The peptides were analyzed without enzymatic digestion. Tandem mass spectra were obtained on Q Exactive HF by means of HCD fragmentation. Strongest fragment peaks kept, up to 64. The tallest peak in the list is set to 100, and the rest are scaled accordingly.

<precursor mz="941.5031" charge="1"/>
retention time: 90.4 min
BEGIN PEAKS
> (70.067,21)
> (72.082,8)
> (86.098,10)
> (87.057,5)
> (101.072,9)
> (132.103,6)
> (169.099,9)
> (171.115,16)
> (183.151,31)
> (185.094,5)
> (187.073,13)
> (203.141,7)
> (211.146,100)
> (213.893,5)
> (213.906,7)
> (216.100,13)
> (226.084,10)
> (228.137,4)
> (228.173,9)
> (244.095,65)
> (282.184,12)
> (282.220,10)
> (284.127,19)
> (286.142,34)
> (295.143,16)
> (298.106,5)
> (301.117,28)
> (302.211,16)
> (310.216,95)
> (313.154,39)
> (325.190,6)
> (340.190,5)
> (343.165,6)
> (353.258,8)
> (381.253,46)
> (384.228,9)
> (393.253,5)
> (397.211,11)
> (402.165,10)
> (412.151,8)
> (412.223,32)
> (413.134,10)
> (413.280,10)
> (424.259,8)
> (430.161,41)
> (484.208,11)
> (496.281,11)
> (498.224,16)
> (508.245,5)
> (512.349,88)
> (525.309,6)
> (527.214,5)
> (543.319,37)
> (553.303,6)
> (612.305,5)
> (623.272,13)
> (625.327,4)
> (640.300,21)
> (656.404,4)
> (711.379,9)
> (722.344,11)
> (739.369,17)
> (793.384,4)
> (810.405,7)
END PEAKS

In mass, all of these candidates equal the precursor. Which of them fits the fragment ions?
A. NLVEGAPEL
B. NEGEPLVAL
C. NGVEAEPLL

B, namely NEGEPLVAL. Looking at matched b and y ions, we get 3 for A, 11 for B and 2 for C.

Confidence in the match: firm
Peak identities:
70.07,imm P
72.08,imm V
86.10,imm L/I
87.06,a1
132.10,y1
203.14,y2
216.10,a2
244.10,b2
284.13,int GEP
301.12,b3
302.21,y3
310.22,int PLV
340.19,int EPL
381.25,int PLVA
397.21,int GEPL
402.17,a4
412.15,b4-H2O
413.13,b4-NH3
430.16,b4
512.35,y5
527.21,b5
612.31,a6
623.27,b6-NH3
640.30,b6
711.38,a7
722.34,b7-NH3
739.37,b7
793.38,b8-NH3
810.41,b8